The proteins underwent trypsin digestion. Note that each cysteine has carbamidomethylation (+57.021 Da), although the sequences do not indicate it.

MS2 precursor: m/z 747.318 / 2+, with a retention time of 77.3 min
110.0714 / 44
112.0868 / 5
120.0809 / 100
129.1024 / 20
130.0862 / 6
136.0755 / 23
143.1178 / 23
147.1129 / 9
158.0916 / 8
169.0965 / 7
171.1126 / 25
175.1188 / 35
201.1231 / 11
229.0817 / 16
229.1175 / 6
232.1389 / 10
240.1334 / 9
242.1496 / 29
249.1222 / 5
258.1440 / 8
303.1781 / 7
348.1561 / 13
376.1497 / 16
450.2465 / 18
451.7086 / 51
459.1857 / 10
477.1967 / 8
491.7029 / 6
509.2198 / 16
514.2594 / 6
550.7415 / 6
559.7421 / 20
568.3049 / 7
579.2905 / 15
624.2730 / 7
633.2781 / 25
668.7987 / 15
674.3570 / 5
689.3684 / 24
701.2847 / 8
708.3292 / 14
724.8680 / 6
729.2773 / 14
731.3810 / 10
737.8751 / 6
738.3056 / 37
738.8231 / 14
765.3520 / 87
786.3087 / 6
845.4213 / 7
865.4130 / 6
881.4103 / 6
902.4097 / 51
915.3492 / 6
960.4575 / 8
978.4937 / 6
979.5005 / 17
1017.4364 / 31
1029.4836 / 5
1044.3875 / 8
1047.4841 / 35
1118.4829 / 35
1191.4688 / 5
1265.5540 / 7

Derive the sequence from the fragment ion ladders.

From precursor m/z 747.318 and charge 2+, the neutral mass comes to 1492.621 Da.

Starting from water plus a proton (19.018), the y series reads from the C-terminus:
y1 175.1188: +156.1010 = R
y2 232.1389: +57.0201 = G
y3 303.1781: +71.0392 = A
y4 450.2465: +147.0684 = F
y5 579.2905: +129.0440 = E
y6 708.3292: +129.0387 = E
y7 765.3520: +57.0228 = G
y8 902.4097: +137.0577 = H
y9 1017.4364: +115.0267 = D
y10 1118.4829: +101.0465 = T
y11 1265.5540: +147.0711 = F
From: last y ion; to: whole peptide (MH+); difference: 228.07 = possibly M + P, or N + N (order not shown)

Take a proton (1.007) as the start and read the b series from the N-terminus:
b2 229.0817: +228.0744 = possibly M + P, or N + N (order not shown)
b3 376.1497: +147.0680 = F
b4 477.1967: +101.0470 = T
b6 729.2773: +252.0806 = possibly D + H (order not shown)
b7 786.3087: +57.0314 = G
b8 915.3492: +129.0405 = E
b9 1044.3875: +129.0383 = E

Sequence with mass gaps: (228.0744 Da)FTDHGEEFAGR.

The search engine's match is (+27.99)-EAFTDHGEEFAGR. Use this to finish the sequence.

The gap of 228.0744 is (+27.99)-EA, calculated 228.075.
Calculated mass 1492.622 Da; observed 1492.621 Da.

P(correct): 0.90
Marked peaks: imm(H) 110.0714, imm(R-NH3) 112.0868, imm(F) 120.0809, y1-NH3 158.0916, y1 175.1188, b2 229.0817, y2 232.1389, FT internal 249.1222, y3 303.1781, a3 348.1561, b3 376.1497, y4 450.2465, y8++ 451.7086, b4-H2O 459.1857, b4 477.1967, y9++ 509.2198, y10-H2O++ 550.7415, y10++ 559.7421, y5 579.2905, y11-H2O++ 624.2730, y11++ 633.2781, y12++ 668.7987, a6 701.2847, y6 708.3292, b6 729.2773, prec-H2O++ 738.3056, y7 765.3520, b7 786.3087, y8 902.4097, b8 915.3492, y9 1017.4364, b9 1044.3875, y10 1118.4829, y11 1265.5540